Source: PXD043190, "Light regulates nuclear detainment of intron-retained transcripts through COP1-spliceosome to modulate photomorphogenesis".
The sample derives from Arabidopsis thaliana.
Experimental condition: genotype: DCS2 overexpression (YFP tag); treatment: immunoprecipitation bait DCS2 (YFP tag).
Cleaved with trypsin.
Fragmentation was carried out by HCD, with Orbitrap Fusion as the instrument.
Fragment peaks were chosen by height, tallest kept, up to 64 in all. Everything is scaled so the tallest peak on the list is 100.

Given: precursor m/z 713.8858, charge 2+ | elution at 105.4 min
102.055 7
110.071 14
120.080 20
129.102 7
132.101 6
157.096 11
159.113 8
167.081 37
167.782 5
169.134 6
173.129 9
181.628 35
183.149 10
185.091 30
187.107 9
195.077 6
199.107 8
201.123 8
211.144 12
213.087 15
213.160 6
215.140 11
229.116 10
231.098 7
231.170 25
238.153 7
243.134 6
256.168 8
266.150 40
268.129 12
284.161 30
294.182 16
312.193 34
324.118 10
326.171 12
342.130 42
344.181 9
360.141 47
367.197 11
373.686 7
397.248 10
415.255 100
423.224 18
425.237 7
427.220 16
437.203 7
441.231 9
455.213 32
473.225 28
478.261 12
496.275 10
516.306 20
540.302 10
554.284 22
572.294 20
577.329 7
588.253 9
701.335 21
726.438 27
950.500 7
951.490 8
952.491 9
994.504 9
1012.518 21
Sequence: ETEIVEPLTPSVL (99%)
PTMs: none
Share of listed intensity explained: 74%
Bond coverage: 9 of 12
Observed mass: 1425.757 Da
Specificity: one end was not made by the enzyme
Residues the ladder does not order: E1-T2, P7-L8, P10-S11
Fragment matches: 102.055 [a1], 132.101 [y1], 157.096 [internal-PS-CO], 159.113 [internal-SV-CO], 167.081 [internal-PS-H2O], 183.149 [internal-PL-CO], 185.091 [internal-PS], 187.107 [internal-SV], 199.107 [internal-TP], 201.123 [internal-VE-CO], 211.144 [internal-PL], 213.087 [b2-H2O], 213.160 [y2-H2O], 215.140 [internal-LT], 229.116 [internal-VE], 231.098 [b2], 231.170 [y2], 243.134 [internal-EI], 266.150 [internal-PSV-H2O], 284.161 [internal-PSV], 294.182 [internal-PLT-H2O], 312.193 [internal-PLT], 326.171 [internal-VEP], 342.130 [b3-H2O], 344.181 [internal-TEI], 360.141 [b3], 397.248 [y4-H2O], 415.255 [y4], 455.213 [b4-H2O], 473.225 [b4], 496.275 [internal-PLTPS], 516.306 [y5], 554.284 [b5-H2O], 572.294 [b5], 701.335 [b6], 726.438 [y7], 994.504 [b9-H2O], 1012.518 [b9]